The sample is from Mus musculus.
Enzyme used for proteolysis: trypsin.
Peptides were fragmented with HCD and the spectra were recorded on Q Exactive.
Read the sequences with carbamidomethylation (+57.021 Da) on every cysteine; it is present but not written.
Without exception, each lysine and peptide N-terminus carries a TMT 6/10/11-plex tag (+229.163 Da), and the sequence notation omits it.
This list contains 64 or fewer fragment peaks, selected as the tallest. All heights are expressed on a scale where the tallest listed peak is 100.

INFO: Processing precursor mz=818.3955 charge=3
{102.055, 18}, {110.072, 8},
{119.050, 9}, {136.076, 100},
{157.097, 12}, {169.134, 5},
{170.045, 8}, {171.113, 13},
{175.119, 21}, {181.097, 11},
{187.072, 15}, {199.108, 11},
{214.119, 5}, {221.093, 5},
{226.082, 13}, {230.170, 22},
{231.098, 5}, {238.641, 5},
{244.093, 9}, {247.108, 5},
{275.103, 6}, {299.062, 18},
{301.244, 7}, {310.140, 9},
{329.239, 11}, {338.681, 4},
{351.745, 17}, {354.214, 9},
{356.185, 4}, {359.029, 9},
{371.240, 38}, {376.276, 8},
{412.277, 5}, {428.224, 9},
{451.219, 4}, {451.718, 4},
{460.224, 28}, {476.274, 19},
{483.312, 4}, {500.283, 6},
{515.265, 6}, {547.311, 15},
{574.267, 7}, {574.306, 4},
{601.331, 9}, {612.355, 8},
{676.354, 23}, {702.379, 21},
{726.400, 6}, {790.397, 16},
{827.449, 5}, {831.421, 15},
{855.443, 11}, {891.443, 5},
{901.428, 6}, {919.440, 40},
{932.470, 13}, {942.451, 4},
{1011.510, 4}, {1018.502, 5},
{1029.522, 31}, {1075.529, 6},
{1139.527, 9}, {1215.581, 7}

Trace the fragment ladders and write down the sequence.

Precursor m/z 818.3955, charge 3+, neutral mass 2452.165 Da.

The y series is read from the C-terminus and starts from water plus a proton (19.018):
y1 175.119: +156.101 = R
y3 371.240: +196.121 = possibly P + V (order not shown)
y4 500.283: +129.043 = E
y5 601.331: +101.048 = T
y6 702.379: +101.048 = T
y7 831.421: +129.042 = E
y8 932.470: +101.049 = T
y9 1029.522: +97.052 = P
y11 1215.581: +186.059 = possibly A + D, or E + G (order not shown)
Intact peptide (MH+) less the final y ion: 1237.59 = a gap that this step does not resolve

Take a proton (1.007) as the start and read the b series from the N-terminus:
b1 329.239: +328.232 = V with the terminal +229.16
b2 476.274: +147.035 = M(+15.99)
b3 547.311: +71.037 = A
b4 676.354: +129.043 = E
b5 790.397: +114.043 = N
b6 919.440: +129.043 = E
b8 1139.527: +220.087 = possibly G + Y (order not shown)

The complement of y 1215.581 lies 99.07 from b 1139.527: V

Reading, N- to C-terminus: VM(+15.99)AENE<220.087>V<186.059>PTETTE<196.121>R (unresolved stretches are given as masses).

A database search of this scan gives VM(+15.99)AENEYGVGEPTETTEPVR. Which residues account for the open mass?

YG weighs 220.085, for the gap of 220.087.
GE weighs 186.064, for the gap of 186.059.
PV weighs 196.121, for the gap of 196.121.
Peptide mass: 2452.163 Da (calculated).

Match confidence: 0.99
Peak assignments: {"175.119": "y1", "371.240": "y3", "500.283": "y4", "601.331": "y5", "702.379": "y6", "831.421": "y7", "932.470": "y8", "1029.522": "y9", "515.265": "y9^2", "1215.581": "y11", "329.239": "b1", "476.274": "b2", "547.311": "b3", "676.354": "b4", "790.397": "b5", "919.440": "b6", "1139.527": "b8", "354.214": "y3-NH3", "1011.510": "y9-H2O", "412.277": "b2-CH4SO", "483.312": "b3-CH4SO", "612.355": "b4-CH4SO", "726.400": "b5-CH4SO", "855.443": "b6-CH4SO", "901.428": "b6-H2O", "1018.502": "b7-CH4SO", "1075.529": "b8-CH4SO", "301.244": "a1", "891.443": "a6", "157.097": "int. GV", "171.113": "int. PT-CO", "181.097": "int. PT-H2O", "187.072": "int. GE", "199.108": "int. PT", "214.119": "int. GVG", "221.093": "int. YG", "226.082": "int. EN-H2O", "231.098": "int. TE", "244.093": "int. EN", "102.055": "immonium E", "136.076": "immonium Y", "230.170": "tag ion"}